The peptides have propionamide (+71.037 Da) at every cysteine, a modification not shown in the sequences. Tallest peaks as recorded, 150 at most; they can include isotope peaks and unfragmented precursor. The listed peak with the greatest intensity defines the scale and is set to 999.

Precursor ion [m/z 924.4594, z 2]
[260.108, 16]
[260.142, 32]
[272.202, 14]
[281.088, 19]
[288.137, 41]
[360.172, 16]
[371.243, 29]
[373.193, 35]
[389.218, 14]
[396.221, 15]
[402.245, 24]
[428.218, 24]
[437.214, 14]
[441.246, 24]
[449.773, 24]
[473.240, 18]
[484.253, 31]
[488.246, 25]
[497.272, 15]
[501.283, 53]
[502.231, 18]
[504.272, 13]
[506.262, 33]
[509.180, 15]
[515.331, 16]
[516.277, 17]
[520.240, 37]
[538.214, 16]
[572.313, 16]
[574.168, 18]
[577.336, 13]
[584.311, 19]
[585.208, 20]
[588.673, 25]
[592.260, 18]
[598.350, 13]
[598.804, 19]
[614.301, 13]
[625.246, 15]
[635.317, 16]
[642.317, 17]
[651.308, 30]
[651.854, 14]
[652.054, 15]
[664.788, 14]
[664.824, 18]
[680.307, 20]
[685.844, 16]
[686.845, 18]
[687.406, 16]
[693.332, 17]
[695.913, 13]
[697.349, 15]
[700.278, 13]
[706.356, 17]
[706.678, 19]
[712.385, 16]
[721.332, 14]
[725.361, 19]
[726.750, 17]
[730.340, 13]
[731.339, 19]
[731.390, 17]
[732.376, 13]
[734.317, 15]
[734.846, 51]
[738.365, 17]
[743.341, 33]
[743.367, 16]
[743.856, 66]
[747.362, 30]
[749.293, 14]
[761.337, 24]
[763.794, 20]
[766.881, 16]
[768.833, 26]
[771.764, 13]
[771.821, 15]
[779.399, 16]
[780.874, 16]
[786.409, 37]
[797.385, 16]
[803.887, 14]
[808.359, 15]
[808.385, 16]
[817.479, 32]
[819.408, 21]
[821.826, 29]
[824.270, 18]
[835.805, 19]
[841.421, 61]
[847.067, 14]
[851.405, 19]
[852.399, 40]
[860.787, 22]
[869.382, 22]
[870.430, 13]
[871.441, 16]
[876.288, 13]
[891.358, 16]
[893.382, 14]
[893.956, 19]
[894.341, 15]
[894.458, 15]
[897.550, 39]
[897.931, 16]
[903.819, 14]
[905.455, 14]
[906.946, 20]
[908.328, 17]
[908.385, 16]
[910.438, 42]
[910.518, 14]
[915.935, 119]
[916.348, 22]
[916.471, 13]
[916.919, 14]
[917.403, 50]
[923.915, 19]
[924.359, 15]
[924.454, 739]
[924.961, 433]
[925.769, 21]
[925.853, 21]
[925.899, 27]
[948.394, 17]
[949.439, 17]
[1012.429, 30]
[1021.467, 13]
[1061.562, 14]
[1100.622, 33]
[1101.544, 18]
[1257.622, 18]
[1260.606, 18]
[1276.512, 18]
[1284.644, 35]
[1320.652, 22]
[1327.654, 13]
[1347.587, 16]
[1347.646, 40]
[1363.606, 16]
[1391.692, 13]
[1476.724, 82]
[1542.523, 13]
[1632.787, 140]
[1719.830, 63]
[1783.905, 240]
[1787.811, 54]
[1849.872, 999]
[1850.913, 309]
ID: MQLKPM[Oxidation]EINPEM[Oxidation]LNK
How sure: 0.90
Modified residues: oxidation on M6 and oxidation on M12
Precursor error: +2.8 ppm
Cleavages seen: 7 of 14
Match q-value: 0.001
Protein match: Ubiquitin carboxyl-terminal hydrolase isozyme L1 (UCHL1, P09936)
Protein positions: 1-15
Order not shown by the fragments: M1-Q2, M6-N9, P10-E11, M12-N14
Explained peaks: y6 (747.362), y11 (1347.646), y12²⁺ +K (738.365), b2 +MQ (260.108), b3 +L (373.193), b4 +K (501.283), b5 +P (598.350), b9 (1101.544), b11 +PE (1327.654), b14²⁺ +M[Oxidation]LN (851.405), y6-NH3 (730.340), y13-NH3²⁺ (786.409), b4-NH3 (484.253), parent-NH3²⁺ (915.935), parent²⁺ (924.454), parent²⁺ iso1 (924.961)

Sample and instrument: The sample was sourced from Homo sapiens. Experimental condition: material: cerebral cortex; clinical group: chronic traumatic encephalopathy; extract: sarkosyl-insoluble fraction. Digestion was done with trypsin. The instrument used was timsTOF Pro.